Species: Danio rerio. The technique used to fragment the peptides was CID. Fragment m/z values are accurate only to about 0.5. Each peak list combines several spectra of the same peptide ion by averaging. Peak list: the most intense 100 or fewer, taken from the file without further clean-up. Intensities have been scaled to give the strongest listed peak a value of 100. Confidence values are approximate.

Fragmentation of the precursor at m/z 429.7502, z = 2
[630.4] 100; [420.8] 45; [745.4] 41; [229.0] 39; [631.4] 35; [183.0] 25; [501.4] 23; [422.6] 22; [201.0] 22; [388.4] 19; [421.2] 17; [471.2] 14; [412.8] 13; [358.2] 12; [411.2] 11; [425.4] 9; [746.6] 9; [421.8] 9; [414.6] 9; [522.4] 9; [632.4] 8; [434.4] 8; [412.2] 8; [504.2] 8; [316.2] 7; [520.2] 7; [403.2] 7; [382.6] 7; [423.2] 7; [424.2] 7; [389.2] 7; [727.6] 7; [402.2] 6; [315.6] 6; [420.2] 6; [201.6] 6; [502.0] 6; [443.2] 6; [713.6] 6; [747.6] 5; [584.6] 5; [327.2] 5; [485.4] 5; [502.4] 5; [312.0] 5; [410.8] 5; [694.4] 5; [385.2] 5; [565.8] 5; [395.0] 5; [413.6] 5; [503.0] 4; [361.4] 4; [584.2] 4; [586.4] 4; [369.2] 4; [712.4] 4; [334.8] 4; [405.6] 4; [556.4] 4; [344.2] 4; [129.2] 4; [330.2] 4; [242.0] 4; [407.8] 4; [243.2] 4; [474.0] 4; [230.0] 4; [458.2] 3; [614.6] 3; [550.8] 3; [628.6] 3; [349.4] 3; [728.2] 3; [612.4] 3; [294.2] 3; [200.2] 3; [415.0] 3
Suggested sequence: LDELLQK
Match probability: 60%
Alternatives: IDELLQK - 40%
Identified fragments, taking the likeliest candidate: 201.0 a2, 229.0 b2, 330.2 a3, 358.2 b3, 388.4 y3, 389.2 y3 isotope, 420.8 prec-18^2+, 471.2 b4, 501.4 y4, 612.4 y5-18, 630.4 y5, 631.4 y5 isotope, 694.4 b6-18, 712.4 b6, 745.4 y6, 746.6 y6 isotope